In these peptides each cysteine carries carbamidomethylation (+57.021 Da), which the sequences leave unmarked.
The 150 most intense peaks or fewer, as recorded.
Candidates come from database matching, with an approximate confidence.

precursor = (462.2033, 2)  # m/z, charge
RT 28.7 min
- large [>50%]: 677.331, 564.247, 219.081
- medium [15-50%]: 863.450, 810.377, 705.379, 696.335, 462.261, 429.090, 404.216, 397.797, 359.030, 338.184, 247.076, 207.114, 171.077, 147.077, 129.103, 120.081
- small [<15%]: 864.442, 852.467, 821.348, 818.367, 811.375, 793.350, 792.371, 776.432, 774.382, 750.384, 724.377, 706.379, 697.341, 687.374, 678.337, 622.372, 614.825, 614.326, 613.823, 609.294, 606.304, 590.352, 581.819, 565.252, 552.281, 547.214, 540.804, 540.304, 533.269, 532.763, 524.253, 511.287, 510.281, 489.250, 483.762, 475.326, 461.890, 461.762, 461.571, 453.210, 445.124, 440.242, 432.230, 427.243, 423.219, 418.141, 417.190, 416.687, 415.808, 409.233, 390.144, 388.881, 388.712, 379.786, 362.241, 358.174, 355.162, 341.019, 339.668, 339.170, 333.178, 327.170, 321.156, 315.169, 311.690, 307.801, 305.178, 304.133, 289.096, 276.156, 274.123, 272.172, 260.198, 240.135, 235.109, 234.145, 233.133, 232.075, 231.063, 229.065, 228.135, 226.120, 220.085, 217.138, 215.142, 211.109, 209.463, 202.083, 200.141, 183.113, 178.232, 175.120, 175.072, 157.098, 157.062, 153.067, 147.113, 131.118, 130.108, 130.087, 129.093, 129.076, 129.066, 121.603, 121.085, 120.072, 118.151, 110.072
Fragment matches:
y1: 147.113
y2: 276.156
y3: 333.178
y4: 404.216
y5: 564.247
y6: 677.331
y6^2: 339.170
b2: 247.076
y1-18: 129.103
y1-17: 130.087
y3-18: 315.169
y5-17: 547.214
b2-18: 229.065
a2: 219.081
internal CAG: 289.096
internal CAGE: 418.141
y1-18 iso1: 130.108
a2 iso1: 220.085
y6^2 iso1: 339.668
y5 iso1: 565.252
y6 iso1: 678.337
Hits:
* DMICAGEK	99%
Molecular formula: C36H62N10O14S2
Precursor mass error: +3.5 ppm
Explained intensity: 33%
Bonds covered: 6 of 7
Protein's organism: Mus musculus
Observed mass: 922.392 Da
Residues the ladder does not order: D1-M2
Apparently also in the isolation window: GVM(ox)INKDVTHPR (3+, m/z 461.58): b2 157.098, y1 175.120, y2 272.172, b3 304.133, y3 409.233, y4 510.281, y6 724.377, b7 774.382, y7 852.467

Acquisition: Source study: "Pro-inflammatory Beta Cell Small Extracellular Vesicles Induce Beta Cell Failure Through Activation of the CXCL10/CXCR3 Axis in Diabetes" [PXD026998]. Organism: Mus musculus. The sample: strain: MIN6; material: small extracellular vesicles from beta cells; treatment: pro-inflammatory cytokines. Proteins were cut into peptides with trypsin. The instrument was Orbitrap Fusion Lumos, and the fragmentation method was HCD.